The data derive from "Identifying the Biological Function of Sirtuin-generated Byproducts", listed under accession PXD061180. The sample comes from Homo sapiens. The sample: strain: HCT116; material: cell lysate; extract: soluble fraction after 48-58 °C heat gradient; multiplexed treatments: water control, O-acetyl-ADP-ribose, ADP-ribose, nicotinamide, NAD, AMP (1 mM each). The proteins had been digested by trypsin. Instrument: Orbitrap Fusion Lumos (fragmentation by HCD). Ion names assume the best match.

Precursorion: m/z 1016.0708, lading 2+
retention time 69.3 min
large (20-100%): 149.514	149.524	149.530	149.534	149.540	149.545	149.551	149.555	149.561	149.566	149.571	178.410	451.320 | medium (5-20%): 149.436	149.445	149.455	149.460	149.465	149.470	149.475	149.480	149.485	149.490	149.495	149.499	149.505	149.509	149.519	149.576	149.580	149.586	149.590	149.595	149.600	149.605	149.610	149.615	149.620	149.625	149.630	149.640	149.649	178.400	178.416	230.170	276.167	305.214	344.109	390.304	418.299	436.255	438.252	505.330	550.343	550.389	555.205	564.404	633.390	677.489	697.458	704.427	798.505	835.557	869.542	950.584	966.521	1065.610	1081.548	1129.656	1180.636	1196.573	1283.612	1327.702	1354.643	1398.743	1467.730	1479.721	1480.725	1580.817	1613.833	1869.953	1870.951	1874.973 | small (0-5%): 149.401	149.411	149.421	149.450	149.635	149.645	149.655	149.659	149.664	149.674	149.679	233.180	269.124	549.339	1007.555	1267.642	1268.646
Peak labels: y1 (451.320) | y2 (564.404) | y3 (677.489) | y5 (835.557) | y6 (950.584) | y7 (1065.610) | y8 (1180.636) | y9 (1327.702) | y10 (1398.743) | y12 (1613.833) | b1 (418.299) | b2 (505.330) | b3 (633.390) | b4 (704.427) | b6 (966.521) | b7 (1081.548) | b8 (1196.573) | b9 (1283.612) | b10 (1354.643) | b11 (1467.730) | b12 (1580.817) | a1 (390.304) | prec-NH3²⁺ (1007.555) | cleaved tag (305.214)
Proposed peptide: [+304.2071]-ISQAFDDDSALLK[+304.2071]
Confidence in the match: firm
Not ruled out: nothing close
Modifications: a TMTpro tag on the N-terminus and a TMTpro tag on K13
Bond coverage: 12 of 12
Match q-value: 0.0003
Taxon: Homo sapiens
Precursor neutral mass: 2030.127 Da
Specificity: one end was not made by the enzyme
Order taken from the database: none